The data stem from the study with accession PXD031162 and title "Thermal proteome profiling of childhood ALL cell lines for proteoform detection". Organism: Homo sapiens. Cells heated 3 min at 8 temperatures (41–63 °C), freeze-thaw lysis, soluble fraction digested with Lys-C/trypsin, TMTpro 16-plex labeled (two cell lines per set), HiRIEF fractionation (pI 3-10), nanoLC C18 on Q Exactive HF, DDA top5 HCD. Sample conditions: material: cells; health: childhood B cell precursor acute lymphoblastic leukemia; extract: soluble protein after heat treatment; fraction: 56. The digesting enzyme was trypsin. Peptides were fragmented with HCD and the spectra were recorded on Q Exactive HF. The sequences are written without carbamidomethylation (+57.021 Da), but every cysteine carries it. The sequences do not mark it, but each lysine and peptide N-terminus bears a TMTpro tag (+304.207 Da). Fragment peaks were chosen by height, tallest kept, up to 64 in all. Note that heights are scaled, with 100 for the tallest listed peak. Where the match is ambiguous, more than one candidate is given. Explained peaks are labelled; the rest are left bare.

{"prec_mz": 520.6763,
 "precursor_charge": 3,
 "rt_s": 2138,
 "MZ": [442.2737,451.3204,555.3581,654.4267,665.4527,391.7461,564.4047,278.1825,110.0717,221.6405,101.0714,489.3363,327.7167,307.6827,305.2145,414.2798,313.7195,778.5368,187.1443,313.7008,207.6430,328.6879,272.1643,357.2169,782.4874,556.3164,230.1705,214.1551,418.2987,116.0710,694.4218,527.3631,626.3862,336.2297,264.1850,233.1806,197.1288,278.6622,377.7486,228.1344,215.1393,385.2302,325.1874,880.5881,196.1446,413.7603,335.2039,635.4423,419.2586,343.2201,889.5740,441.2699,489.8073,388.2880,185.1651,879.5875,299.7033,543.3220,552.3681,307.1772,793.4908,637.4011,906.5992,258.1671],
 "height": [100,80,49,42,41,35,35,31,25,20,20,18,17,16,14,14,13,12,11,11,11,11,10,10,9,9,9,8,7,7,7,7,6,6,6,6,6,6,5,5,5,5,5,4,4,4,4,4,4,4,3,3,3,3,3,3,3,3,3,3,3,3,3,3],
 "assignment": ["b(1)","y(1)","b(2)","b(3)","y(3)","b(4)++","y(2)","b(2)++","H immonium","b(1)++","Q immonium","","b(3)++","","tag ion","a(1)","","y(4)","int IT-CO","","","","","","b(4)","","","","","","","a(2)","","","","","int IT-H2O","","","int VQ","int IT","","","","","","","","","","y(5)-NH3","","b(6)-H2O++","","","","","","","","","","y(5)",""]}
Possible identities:
* HLVQITIK | 0.99
Modifications: only the fixed ones
Calculated monoisotopic mass: 1559.0056 Da
Precursor error: +0.9 ppm
Intensity explained: 70%
Backbone bonds with an ion: 7 of 7
Protein match: Translation initiation factor IF-3, mitochondrial (MTIF3, Q9H2K0)
Protein positions: 187-194
Residues the ladder does not order: none